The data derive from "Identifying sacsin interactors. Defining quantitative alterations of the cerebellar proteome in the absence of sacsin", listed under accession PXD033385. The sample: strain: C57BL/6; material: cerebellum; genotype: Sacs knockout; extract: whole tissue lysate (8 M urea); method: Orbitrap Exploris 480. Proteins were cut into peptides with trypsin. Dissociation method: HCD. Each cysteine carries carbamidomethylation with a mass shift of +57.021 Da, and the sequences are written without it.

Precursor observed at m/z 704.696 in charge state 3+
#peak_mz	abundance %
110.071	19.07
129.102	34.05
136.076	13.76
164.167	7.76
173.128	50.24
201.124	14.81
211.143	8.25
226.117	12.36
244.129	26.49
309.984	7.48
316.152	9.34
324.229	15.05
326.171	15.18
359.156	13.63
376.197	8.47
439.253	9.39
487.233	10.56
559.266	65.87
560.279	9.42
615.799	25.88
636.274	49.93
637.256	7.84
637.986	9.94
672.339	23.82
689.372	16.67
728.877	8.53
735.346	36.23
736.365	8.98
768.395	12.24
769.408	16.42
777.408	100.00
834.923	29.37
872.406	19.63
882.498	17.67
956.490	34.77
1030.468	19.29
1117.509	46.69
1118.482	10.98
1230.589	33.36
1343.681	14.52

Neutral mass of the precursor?
By the relation M = (m/z − 1.00728) × 3, M is 2111.066 Da.

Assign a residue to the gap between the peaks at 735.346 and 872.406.
Between the peaks lies a gap of 137.060, matching histidine (H), for which the residue mass is 137.059.

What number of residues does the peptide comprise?
The peptide is 20 residues long.

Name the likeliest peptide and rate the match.
SLDKDPLLLSGTHVMEGSGR - very strong, 99%

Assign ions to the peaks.
110.071: imm H
173.128: a2
201.124: b2
211.143: internal PL
244.129: internal DK
316.152: b3
324.229: internal PLL
326.171: internal DPL
359.156: internal DKD
376.197: y4
439.253: internal DPLL
487.233: y9(2+)
559.266: b5
615.799: y12(2+)
636.274: y6
672.339: y13(2+)
689.372: b13(2+)
728.877: y14(2+)
735.346: y7
768.395: y15-H2O(2+)
769.408: b7
777.408: y15(2+)
834.923: y16(2+)
872.406: y8
882.498: b8
956.490: y18(2+)
1030.468: y10
1117.509: y11
1230.589: y12
1343.681: y13

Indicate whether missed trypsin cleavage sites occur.
Yes, 1; the enzyme did not cut after K4.

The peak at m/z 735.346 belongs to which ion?
At m/z 735.346 the ion is y7, which denotes the last 7 residues (VMEGSGR), charge 1+.

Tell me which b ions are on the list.
b2, b3, b5, b7, b8 and b13.

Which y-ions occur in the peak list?
y4, y6, y7, y8, y9, y10, y11, y12, y13, y14, y15, y16 and y18.